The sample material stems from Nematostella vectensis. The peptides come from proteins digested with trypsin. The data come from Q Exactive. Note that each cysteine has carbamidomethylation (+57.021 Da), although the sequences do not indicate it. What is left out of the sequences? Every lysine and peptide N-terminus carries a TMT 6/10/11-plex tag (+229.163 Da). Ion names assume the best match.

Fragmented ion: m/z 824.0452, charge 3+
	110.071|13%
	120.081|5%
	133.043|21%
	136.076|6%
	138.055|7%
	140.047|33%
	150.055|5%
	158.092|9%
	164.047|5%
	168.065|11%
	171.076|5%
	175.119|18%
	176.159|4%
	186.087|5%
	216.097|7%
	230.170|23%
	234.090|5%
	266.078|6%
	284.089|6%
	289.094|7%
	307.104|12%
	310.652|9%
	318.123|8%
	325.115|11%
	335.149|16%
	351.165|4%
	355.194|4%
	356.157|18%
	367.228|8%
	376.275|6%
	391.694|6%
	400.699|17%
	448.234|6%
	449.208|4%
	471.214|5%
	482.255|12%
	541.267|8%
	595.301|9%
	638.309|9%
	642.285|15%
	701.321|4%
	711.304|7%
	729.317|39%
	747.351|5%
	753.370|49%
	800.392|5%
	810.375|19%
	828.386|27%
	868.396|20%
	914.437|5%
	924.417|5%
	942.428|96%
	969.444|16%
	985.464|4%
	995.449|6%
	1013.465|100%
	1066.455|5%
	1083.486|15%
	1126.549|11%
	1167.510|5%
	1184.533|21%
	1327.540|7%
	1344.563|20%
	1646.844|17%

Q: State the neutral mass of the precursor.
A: Mass (neutral) 2469.114 Da, computed as (m/z − 1.00728) × 3.

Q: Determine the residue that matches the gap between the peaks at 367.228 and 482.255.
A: Gap: 115.027 | Match: aspartate (D) | Residue mass: 115.027

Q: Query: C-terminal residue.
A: R (arginine).

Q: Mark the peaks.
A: 110.071 Imm-H | 120.081 Imm-F | 133.043 Imm-C(cam) | 158.092 y1-NH3 | 175.119 y1 | 186.087 internal NA | 216.097 internal TN | 230.170 cleaved tag | 318.123 y2-NH3 | 335.149 y2 | 356.157 b4-H2O²⁺ | 367.228 b1 | 448.234 y3 | 482.255 b2 | 595.301 y4 | 642.285 b3 | 701.321 a4 | 711.304 b4-H2O | 729.317 b4 | 753.370 y6 | 800.392 a5 | 810.375 b5-H2O | 828.386 b5 | 868.396 y7 | 914.437 a6 | 924.417 b6-H2O | 942.428 b6 | 969.444 y8 | 985.464 a7 | 995.449 b7-H2O | 1013.465 b7 | 1066.455 y9-NH3 | 1083.486 y9 | 1126.549 b8 | 1167.510 y10-NH3 | 1184.533 y10 | 1327.540 y11-NH3 | 1344.563 y11

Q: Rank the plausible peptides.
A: HDCSVNALCTNTDGTFICR
Posterior probability: 99%

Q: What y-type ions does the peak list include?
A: y1, y2, y3, y4, y6, y7, y8, y9, y10 and y11.